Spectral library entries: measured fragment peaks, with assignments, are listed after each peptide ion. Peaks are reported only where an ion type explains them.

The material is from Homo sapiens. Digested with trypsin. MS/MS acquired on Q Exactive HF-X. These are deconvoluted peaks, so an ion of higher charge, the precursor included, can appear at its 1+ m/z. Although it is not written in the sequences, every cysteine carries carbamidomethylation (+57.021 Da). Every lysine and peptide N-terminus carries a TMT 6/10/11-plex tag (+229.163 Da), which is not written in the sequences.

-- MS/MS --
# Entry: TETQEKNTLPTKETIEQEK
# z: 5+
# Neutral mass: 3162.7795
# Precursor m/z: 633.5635
peak,Peak m/z,rel_int,Ion
1,101.071,230,imm Q
2,230.171,587,tag ion
3,376.277,436,y1
4,460.263,131,b2
5,505.318,330,y2
6,561.309,121,b3
7,689.368,112,b4
8,1175.671,322,b6
9,1289.714,219,b7
10,1362.766,133,a8
11,1372.751,321,b8-H2O
12,1390.761,512,b8
13,1642.938,162,y10-H2O
14,1660.957,1000,y10
Estimated probability: 99%

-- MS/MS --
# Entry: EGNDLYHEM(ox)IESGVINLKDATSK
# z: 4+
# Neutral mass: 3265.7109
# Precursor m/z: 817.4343
peak,Peak m/z,rel_int,Ion
1,110.072,1000,imm H
2,136.076,325,imm Y
3,230.171,529,tag ion
4,267.110,144,int HE
5,376.277,154,y1
6,463.309,90,y2
7,564.357,86,y3
8,635.395,248,y4
9,645.307,649,b4
10,750.423,137,y5
11,758.391,479,b5
12,893.460,176,a6
13,921.455,775,b6
14,1030.519,129,a7
15,1058.513,450,b7
16,1107.682,119,y6
17,1159.562,123,a8
18,1187.557,731,b8
19,1220.766,93,y7
20,1270.595,300,b9-CH4SO
21,1334.594,347,b9
22,1334.810,214,y8
23,1447.895,186,y9
24,1512.719,92,b11-CH4SO
25,1603.984,223,y11
26,1691.017,398,y12
27,1802.048,89,y13-H2O
28,1820.061,374,y13
29,1933.146,220,y14
30,2016.183,278,y15-CH4SO
31,2145.225,183,y16-CH4SO
32,2282.287,90,y17-CH4SO
33,3266.731,202,p
Estimated probability: 99%